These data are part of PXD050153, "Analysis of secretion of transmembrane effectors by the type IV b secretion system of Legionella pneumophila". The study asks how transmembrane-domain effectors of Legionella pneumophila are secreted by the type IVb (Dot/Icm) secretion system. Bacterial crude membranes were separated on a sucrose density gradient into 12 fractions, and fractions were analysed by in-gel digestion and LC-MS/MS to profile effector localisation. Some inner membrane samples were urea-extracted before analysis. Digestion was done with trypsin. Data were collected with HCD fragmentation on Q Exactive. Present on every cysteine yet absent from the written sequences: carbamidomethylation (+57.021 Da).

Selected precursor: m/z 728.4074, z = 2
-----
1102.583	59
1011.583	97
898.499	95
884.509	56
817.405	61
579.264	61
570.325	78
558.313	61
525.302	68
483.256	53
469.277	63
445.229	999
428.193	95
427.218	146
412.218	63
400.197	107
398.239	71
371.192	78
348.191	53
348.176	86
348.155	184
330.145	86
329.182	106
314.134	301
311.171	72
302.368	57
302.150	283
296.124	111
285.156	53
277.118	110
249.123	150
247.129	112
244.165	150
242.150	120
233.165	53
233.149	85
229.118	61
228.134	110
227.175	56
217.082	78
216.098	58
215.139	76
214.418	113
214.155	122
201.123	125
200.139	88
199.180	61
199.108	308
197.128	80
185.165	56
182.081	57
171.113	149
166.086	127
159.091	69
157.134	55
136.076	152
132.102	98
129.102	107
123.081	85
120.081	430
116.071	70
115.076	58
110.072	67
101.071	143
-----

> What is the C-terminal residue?
That is leucine or isoleucine (L/I).

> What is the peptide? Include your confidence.
* ISQLTAGLNIPTDL (prob. 99%)

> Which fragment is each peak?
y4 (445.229); internal-PTD (314.134); y4-18 (427.218); immonium Q (101.071); b2 (201.123); internal-AGL (242.150); y2 (247.129); internal-PTD-18 (296.124); b3 (329.182); y1 (132.102); b10 (1011.583); b9 (898.499); y3 (348.176); b3-18 (311.171); internal-GLNI (398.239); b5-18 (525.302); y5 (558.313); y2-18 (229.118); internal-GLN (285.156)

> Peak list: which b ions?
b2, b3, b9 and b10.

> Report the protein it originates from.
Nucleoid-associated protein lpg2755 (lpg2755, Q5ZRX1), residues 92 to 105.

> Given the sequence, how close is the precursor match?
Using the theoretical m/z of 728.4063, one obtains an error of +1.5 ppm.

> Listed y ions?
y1, y2, y3, y4 and y5.